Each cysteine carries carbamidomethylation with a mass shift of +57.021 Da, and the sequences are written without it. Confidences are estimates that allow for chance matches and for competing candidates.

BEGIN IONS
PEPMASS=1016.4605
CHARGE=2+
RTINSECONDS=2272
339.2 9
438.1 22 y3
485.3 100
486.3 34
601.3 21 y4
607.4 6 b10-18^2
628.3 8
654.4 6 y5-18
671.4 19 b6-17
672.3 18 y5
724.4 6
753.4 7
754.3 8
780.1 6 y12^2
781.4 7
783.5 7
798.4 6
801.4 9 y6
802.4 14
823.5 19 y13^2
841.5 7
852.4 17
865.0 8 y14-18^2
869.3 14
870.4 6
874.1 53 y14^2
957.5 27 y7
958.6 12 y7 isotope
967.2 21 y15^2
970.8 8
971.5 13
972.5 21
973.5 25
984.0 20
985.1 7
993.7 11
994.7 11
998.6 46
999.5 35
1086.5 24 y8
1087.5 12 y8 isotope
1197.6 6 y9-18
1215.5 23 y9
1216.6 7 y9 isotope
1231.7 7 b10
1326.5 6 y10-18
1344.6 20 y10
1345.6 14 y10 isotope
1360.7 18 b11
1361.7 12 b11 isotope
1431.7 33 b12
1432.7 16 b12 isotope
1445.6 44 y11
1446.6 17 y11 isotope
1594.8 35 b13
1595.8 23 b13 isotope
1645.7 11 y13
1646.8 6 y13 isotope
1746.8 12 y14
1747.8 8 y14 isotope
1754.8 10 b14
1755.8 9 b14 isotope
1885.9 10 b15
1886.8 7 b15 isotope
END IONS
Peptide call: VWTSLTEEEREAYCMK - secure
Modified residues: only the fixed ones
Error: -0.6 ppm
Explained intensity: 59%
Cleavages seen: 15 of 15
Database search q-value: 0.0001
Protein match: Uncharacterized protein (Tb07.13M20.300, Q57YB5)
Organism: Trypanosoma brucei
Neutral mass: 2030.906 Da
Residues the ladder does not order: none

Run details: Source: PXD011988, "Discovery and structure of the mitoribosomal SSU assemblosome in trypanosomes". Biological source: Trypanosoma brucei brucei TREU927. Sample details: strain: TREU927; material: affinity-purified mitoribosomal small subunit assembly intermediate. The digesting enzyme was trypsin. MS instrument: LTQ Orbitrap Elite. Low-resolution MS/MS; allow 0.5 m/z on fragment masses.